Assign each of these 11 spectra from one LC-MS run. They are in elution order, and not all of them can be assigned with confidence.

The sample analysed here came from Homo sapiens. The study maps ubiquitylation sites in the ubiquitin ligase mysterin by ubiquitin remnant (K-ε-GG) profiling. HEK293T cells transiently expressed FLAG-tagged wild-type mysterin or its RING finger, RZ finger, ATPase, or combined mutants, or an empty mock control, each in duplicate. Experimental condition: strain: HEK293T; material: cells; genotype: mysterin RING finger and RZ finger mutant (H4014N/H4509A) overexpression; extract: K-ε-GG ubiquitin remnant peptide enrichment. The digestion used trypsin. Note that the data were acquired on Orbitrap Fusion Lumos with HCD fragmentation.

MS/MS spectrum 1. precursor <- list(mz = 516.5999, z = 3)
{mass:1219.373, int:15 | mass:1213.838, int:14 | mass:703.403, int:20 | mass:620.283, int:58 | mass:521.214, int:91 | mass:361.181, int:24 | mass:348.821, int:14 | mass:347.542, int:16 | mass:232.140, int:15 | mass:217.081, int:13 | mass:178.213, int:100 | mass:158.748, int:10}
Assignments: y2+ at 232.140; y3+ at 361.181; y4+ at 521.214; y5+ at 620.283
Sequences that fit:
1. KVEEVTK(gg)VC(cam)EGR (prob. 75%)
2. K(gg)VEEVTKVC(cam)EGR (prob. 15%)
Too few site-determining ions to place the modification firmly.

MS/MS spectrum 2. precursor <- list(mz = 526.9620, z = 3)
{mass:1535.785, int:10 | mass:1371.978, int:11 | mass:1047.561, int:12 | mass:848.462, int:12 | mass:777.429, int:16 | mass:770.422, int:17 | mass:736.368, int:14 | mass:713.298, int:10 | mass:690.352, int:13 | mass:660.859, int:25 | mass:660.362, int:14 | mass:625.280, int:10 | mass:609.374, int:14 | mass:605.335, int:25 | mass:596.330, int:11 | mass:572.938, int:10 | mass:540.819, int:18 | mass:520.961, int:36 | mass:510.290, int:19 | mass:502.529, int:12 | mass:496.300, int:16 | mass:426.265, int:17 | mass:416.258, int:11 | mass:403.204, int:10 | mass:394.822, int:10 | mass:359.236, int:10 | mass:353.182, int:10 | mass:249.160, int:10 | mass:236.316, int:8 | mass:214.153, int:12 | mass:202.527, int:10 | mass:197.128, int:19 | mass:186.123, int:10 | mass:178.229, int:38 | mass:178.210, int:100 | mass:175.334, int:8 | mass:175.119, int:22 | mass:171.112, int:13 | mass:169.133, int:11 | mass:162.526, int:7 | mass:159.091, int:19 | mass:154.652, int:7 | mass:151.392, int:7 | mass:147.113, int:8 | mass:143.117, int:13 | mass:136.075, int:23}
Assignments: y1+ at 175.119; y3+ at 359.236; y4+ at 496.300; y5+ at 609.374; y6++ at 426.265; y9++ at 540.819; y10++ at 605.335; y10-H2O++ at 596.330; y11-H2O++ at 660.362; y11-NH3++ at 660.859; b3-NH3+ at 353.182; a2+ at 214.153; p-H2O+++ at 520.961
Sequences that fit:
1. QLQESAAK(gg)LHALR (prob. 99%)
Monoisotopic mass: 1577.8638 Da
Bonds covered: 7 of 12
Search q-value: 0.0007

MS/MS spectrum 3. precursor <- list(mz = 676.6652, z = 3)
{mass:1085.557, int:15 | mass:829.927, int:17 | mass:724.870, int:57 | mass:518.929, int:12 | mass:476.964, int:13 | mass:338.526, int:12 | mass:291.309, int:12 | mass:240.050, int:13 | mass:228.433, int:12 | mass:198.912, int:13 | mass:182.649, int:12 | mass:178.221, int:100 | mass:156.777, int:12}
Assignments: y9+ at 1085.557; y12++ at 724.870; y14++ at 829.927
Sequences that fit:
1. (pyro)-QEEPLPEHPQDGAK(gg)LSR (prob. 60%)
2. none of these (prob. 40%)

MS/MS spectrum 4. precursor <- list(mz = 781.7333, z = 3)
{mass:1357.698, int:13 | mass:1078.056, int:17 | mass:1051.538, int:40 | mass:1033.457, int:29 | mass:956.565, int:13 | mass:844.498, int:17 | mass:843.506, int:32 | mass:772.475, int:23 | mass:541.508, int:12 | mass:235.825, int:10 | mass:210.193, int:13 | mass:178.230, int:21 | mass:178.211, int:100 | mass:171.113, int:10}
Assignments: y6+ at 772.475; y7+ at 843.506; b2+ at 171.113; b9+ at 1033.457; y18-H2O++ at 1078.056
Sequences that fit:
1. AVEEEDKMTPEQLAIK(gg)NVGK (prob. 60%)
2. none of these (prob. 40%)

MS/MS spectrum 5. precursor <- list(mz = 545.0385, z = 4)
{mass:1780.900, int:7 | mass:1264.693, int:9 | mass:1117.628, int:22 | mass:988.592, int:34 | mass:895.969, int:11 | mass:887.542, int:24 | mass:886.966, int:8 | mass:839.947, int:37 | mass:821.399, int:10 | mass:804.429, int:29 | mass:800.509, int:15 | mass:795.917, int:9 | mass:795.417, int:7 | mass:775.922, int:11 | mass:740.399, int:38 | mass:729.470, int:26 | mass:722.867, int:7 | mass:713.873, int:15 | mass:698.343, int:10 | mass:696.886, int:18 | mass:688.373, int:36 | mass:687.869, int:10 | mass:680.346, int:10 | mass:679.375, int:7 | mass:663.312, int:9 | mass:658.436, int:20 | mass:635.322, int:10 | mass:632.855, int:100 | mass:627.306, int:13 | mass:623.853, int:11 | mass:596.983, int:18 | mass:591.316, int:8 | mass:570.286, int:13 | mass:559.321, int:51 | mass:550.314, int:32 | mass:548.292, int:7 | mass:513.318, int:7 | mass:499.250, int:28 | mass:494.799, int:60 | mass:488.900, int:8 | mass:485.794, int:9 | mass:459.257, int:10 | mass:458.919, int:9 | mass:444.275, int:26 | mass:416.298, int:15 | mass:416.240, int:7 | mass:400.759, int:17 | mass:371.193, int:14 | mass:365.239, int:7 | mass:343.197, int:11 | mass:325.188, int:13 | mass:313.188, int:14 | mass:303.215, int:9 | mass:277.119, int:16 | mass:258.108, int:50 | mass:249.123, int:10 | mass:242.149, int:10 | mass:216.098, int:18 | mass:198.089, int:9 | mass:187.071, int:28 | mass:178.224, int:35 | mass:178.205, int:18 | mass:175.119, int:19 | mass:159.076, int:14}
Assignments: y1+ at 175.119; y2+ at 303.215; y3+ at 416.298; y4+ at 658.436; y5+ at 729.470; y5++ at 365.239; y6+ at 800.509; y6++ at 400.759; y7+ at 887.542; y7++ at 444.275; y8+ at 988.592; y8++ at 494.799; y9+ at 1117.628; y9++ at 559.321; y10+ at 1264.693; y10++ at 632.855; y11++ at 696.886; y12++ at 740.399; y13++ at 775.922; y14++ at 804.429; y15++ at 839.947; b2+ at 187.071; b3+ at 258.108; b4+ at 371.193; b5+ at 499.250; b6+ at 570.286; b7+ at 627.306; b8+ at 698.343; y8-H2O++ at 485.794; y9-H2O++ at 550.314; y10-H2O++ at 623.853; y11-NH3++ at 688.373; y14-H2O++ at 795.417; y14-NH3++ at 795.917; a2+ at 159.076; a4+ at 343.197; internal SQ-H2O at 198.089; internal SQ at 216.098; internal LQ at 242.149; internal FE-CO at 249.123; internal FE at 277.119; internal ALQ at 313.188
Sequences that fit:
1. ADALQAGASQFETSAAK(gg)LKR (prob. 98%)
Monoisotopic mass: 2176.1236 Da
Bonds covered: 18 of 19
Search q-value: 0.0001

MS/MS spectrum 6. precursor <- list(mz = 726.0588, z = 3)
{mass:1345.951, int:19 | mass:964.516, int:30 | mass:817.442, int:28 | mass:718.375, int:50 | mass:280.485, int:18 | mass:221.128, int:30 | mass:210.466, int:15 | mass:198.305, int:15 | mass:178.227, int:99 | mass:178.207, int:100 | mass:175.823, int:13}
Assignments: y7+ at 718.375; y8+ at 817.442; y17++ at 964.516; a2+ at 221.128
Sequences that fit:
1. FTSDTKPIINK(gg)VASVAENK (prob. 50%)
2. FTSDTK(gg)PIINKVASVAENK (prob. 10%)
3. none of these (prob. 40%)
Too few site-determining ions to place the modification firmly.

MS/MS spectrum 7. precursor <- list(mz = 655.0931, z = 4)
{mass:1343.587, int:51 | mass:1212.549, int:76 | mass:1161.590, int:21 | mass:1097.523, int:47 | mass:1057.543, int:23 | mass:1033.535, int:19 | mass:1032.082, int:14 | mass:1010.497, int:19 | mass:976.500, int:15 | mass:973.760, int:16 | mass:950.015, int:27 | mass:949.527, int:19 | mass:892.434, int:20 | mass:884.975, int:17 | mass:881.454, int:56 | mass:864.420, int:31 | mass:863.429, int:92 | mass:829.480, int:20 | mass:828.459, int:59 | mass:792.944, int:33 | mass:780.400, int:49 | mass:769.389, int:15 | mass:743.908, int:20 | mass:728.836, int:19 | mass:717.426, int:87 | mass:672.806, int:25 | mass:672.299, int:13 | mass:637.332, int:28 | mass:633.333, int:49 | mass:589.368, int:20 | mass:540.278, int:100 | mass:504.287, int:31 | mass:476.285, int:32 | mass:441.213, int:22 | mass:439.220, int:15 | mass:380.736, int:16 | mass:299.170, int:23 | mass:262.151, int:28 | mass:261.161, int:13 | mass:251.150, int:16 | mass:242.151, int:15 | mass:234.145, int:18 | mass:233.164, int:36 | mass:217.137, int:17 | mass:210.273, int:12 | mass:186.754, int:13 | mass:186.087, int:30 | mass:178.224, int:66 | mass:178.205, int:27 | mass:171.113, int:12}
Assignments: y2+ at 234.145; y3+ at 476.285; y4+ at 589.368; y6+ at 717.426; y14++ at 792.944; y15++ at 828.459; y17++ at 949.527; b2+ at 261.161; b16-H2O++ at 892.434; a2+ at 233.164; internal AVA at 242.151
Sequences that fit:
1. FLNDTEELAVARPEDTVGALK(gg)SK (prob. 90%)
Monoisotopic mass: 2616.3395 Da
Bonds covered: 8 of 22
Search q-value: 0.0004

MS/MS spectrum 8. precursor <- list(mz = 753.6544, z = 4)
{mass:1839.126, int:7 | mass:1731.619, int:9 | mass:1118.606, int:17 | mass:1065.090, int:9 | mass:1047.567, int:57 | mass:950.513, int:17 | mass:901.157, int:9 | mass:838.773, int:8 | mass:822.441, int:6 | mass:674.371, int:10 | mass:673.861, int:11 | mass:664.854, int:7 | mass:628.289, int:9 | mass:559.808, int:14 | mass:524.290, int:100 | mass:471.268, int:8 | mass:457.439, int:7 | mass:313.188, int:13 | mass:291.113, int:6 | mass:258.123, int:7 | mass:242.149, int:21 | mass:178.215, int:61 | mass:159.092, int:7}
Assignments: y7+ at 950.513; y8+ at 1047.567; y8++ at 524.290; y9+ at 1118.606; y9++ at 559.808; y11++ at 673.861; b3+ at 242.149; b4+ at 313.188; y11-H2O++ at 664.854; internal AW at 258.123; immonium W at 159.092
Sequences that fit:
1. AAVAWEAGKPLSIEEIEVAPPK(gg)AHEVR (prob. 60%)
2. none of these (prob. 40%)

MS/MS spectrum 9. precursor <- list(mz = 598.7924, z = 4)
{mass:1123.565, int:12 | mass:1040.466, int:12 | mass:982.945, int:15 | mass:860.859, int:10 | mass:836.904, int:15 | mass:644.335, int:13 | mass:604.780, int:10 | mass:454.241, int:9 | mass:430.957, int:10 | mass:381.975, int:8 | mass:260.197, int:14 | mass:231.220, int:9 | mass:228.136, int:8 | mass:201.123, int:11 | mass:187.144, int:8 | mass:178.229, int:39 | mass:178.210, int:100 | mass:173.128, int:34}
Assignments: y2+ at 260.197; y7++ at 454.241; y9+ at 1123.565; y12++ at 836.904; y14++ at 982.945; b2+ at 201.123; a2+ at 173.128
Sequences that fit:
1. LSLNYEC(cam)FK(gg)TDFKEQDIK (prob. 85%)
2. none of these (prob. 15%)
Monoisotopic mass: 2391.1417 Da
Bonds covered: 6 of 17
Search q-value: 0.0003

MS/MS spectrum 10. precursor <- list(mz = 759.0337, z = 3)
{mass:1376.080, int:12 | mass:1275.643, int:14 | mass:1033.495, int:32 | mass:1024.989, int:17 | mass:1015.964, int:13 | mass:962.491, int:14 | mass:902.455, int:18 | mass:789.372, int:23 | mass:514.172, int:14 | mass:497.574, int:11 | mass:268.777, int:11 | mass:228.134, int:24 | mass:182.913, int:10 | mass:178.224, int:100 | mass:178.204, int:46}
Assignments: y6+ at 789.372; y7+ at 902.455; y8+ at 1033.495; y9+ at 1275.643; b2+ at 228.134; y16-NH3++ at 1015.964
Sequences that fit:
1. VQESADELQK(gg)MLQEDELR (prob. 90%)
Monoisotopic mass: 2274.0798 Da
Bonds covered: 5 of 17
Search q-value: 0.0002

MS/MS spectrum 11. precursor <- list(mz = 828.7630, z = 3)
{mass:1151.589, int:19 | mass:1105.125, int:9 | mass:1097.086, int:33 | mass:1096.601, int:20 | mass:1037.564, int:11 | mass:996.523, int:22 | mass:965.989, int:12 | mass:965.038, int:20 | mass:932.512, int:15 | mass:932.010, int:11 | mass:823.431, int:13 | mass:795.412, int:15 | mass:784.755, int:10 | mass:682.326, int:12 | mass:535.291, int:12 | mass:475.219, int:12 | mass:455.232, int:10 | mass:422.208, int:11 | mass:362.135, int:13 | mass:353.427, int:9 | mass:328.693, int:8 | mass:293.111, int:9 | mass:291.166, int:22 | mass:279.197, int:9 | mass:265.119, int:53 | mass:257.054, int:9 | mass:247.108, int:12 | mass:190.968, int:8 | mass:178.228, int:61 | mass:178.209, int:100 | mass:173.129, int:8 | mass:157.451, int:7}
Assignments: y3+ at 291.166; y4+ at 422.208; y5+ at 535.291; y6+ at 682.326; y7+ at 795.412; y8+ at 1037.564; y9+ at 1151.589; y15++ at 932.010; y16++ at 996.523; y18++ at 1096.601; b2+ at 293.111; b3-H2O+ at 362.135; b4-H2O+ at 475.219; a2+ at 265.119; y15++ 13C at 932.512
Sequences that fit:
1. EYSLEEVKELLNK(gg)LM(ox)LMSGK (prob. 98%)
Monoisotopic mass: 2483.2651 Da
Bonds covered: 10 of 19
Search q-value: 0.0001